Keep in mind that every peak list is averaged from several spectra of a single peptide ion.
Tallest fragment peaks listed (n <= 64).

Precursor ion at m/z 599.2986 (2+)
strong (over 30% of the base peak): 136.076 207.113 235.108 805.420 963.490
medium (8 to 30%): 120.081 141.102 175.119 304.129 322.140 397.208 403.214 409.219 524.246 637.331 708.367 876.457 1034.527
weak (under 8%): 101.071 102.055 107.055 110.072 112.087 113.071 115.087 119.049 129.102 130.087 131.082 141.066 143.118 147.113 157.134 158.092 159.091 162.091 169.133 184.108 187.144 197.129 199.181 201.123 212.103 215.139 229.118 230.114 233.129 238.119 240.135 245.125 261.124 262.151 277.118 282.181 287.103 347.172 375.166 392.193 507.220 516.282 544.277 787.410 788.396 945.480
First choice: YASAPALDFSR (almost certain)
Modifications: none; Share of listed intensity explained: 86%; Bonds covered: 10 of 10; Protein match: D-tagatose-1,6-bisphosphate aldolase subunit GatY (gatY, P0C8J6); Species: Escherichia coli
Peak assignments: y1 +R at 175.119, y2 +S at 262.151, y3 +F at 409.219, y4 +D at 524.246, y5 +L at 637.331, y6 +A at 708.367, y7 +P at 805.420, y7^2 at 403.214, y8 +A at 876.457, y9 +S at 963.490, y10 +A at 1034.527, b2 +YA at 235.108, b3 +S at 322.140, y1-17 at 158.092, y2-17 at 245.125, y3-17 at 392.193, y4-17 at 507.220, y7-18 at 787.410, y7-17 at 788.396, y9-18 at 945.480, b3-18 at 304.129, b4-18 at 375.166, a2 at 207.113, int. LD-28 at 201.123, int. ASA-18 at 212.103, int. LD at 229.118, int. ASA at 230.114, int. APA at 240.135, int. PAL at 282.181, int. PALD at 397.208, int. PALDF at 544.277, imm. R-17 at 112.087, imm. F at 120.081, imm. Y at 136.076

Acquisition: Species of origin: Escherichia coli. Fragmentation technique: HCD.